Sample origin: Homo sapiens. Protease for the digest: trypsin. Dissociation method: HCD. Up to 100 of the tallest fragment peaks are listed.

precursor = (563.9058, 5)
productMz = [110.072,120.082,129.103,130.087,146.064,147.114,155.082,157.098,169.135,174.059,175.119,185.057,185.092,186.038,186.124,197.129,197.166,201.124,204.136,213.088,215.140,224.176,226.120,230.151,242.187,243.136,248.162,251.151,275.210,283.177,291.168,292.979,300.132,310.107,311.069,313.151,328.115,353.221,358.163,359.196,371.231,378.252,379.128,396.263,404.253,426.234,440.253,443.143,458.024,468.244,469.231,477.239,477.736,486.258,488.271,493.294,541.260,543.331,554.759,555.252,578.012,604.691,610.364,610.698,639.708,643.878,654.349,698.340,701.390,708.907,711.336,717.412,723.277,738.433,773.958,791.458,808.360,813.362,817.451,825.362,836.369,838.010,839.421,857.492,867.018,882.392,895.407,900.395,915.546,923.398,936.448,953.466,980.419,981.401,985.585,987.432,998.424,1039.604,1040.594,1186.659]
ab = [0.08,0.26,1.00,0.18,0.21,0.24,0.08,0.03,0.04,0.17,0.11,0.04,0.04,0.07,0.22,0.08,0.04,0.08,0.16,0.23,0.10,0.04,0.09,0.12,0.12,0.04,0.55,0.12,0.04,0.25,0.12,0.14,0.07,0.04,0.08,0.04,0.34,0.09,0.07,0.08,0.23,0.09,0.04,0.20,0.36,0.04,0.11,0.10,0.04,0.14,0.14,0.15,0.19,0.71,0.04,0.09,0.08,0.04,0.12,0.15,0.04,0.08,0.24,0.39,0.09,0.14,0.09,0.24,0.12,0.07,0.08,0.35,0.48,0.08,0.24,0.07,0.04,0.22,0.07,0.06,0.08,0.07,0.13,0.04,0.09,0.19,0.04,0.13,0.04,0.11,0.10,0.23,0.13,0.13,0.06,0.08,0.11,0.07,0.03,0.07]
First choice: KLEDPDDSSPGKIFSTLKRPQVETK
ID confidence: 99%
PTMs: none
Theoretical neutral mass: 2814.4763 Da
Precursor mass error: +5.8 ppm
Backbone bonds with an ion: 17 of 24
Source protein: Raftlin-2 (RFTN2, Q52LD8)
Location: 7-31
Species: Homo sapiens
Precursor neutral mass: 2814.493 Da
Labelled peaks:
m/z 120.08: imm. F
m/z 129.10: y1-H2O
m/z 130.09: y1-NH3
m/z 147.11: y1
m/z 224.18: b2-H2O
m/z 230.15: y2-H2O
m/z 242.19: b2
m/z 248.16: y2
m/z 283.18: internal-PGK
m/z 328.12: internal-DPD
m/z 353.22: b3-H2O
m/z 358.16: internal-LED
m/z 359.20: y3-H2O
m/z 371.23: b3
m/z 396.26: internal-PGKI
m/z 443.14: internal-DPDD
m/z 468.24: b4-H2O
m/z 469.23: b4-NH3
m/z 486.26: b4
m/z 493.29: y8++
m/z 543.33: internal-PGKIF
m/z 578.01: y15+++
m/z 610.36: y16+++
m/z 610.70: y16+++ M+1
m/z 643.88: y11++
m/z 698.34: b6
m/z 701.39: y6
m/z 708.91: y12-NH3++
m/z 717.41: y12++
m/z 773.96: y13++
m/z 813.36: b7
m/z 838.01: y14++
m/z 857.49: y7
m/z 882.39: b8-H2O
m/z 900.40: b8
m/z 985.59: y8
m/z 987.43: b9